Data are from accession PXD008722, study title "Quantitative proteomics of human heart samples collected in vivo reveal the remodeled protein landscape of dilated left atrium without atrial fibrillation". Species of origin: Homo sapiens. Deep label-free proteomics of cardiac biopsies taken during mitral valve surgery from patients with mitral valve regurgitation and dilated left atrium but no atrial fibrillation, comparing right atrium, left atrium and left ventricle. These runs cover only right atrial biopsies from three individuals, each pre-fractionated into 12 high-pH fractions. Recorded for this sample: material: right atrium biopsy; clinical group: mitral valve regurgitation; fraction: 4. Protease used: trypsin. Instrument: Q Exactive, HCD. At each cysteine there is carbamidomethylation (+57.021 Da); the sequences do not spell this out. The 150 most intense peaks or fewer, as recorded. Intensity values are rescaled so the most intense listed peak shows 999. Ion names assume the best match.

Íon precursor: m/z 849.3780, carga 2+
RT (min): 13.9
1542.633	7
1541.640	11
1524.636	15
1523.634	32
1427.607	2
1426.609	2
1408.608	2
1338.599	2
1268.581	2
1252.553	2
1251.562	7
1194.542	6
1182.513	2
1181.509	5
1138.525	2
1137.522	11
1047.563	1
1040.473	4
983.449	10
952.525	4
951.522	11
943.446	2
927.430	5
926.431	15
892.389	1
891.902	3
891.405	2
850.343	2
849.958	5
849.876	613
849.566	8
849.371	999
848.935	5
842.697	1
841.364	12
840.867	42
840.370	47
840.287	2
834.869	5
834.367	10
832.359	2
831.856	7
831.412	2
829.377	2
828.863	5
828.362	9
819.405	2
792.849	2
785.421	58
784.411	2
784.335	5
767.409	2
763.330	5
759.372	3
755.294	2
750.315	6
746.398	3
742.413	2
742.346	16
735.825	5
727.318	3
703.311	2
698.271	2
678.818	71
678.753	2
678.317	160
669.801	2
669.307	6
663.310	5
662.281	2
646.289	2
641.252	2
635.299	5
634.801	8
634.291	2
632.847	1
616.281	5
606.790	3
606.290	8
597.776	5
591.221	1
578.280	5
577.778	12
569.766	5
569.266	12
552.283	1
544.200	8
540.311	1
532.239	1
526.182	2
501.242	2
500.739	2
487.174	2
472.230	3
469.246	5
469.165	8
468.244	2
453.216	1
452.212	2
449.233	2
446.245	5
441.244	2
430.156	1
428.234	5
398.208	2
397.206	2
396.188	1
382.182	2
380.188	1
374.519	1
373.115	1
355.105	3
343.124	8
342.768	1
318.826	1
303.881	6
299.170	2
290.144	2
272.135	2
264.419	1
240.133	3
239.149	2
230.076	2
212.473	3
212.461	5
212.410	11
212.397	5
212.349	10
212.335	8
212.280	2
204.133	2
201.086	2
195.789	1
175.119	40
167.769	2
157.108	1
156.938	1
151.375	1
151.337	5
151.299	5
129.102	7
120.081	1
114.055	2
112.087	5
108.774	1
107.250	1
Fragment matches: immonium R-NH3 (112.087), b1 (114.055), y1-H2O (157.108), y1 (175.119), internal ND (230.076), y2-H2O (272.135), y2 (290.144), b3 (343.124), internal PGGPS (396.188), y3-H2O (428.234), b4 (430.156), y3 (446.245), b5-H2O (469.165), y8++ (472.230), b5 (487.174), y9++ (500.739), y9++ iso1 (501.242), b6-H2O (526.182), b6 (544.200), y11-NH3++ (569.266), y11-NH3++ iso1 (569.766), y11++ (577.778), y11++ iso1 (578.280), y12-NH3++ (597.776), y12++ (606.290), y12++ iso1 (606.790), y13++ (634.801), y13++ iso1 (635.299), b7 (641.252), y14-H2O++ (669.307), y14-NH3++ (669.801), y14++ (678.317), y14++ iso1 (678.818), b8 (698.271), y15-NH3++ (727.318), y15++ (735.825), y6-NH3 (742.346), b9 (755.294), y6 (759.372), y16-NH3++ (784.335), y16++ (792.849), y7-NH3 (829.377), p-H2O++ (840.370), p-H2O++ iso1 (840.867), p-H2O++ iso2 (841.364), p++ (849.371), p++ iso1 (849.876), y8-NH3 (926.431), y8-NH3 iso1 (927.430), y8 (943.446), y9-NH3 (983.449), y10-NH3 (1040.473), y11-NH3 (1137.522), y11-NH3 iso1 (1138.525), y12-NH3 (1194.542), y13-NH3 (1251.562), y13 (1268.581), y14-NH3 (1338.599), b15 (1408.608), b16 (1523.634), b16 iso1 (1524.636)
Candidates:
1. [Acetyl]-ANDSGGPGGPSPSERDR [99%]
Elemental formula: C66H104N24O29; Mass error: +0.8 ppm; Intensity explained: 87%; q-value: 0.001; Protein: Egl nine homolog 1 (EGLN1, Q9GZT9); Species: Homo sapiens; Order taken from the database: P10-S11, P12-E14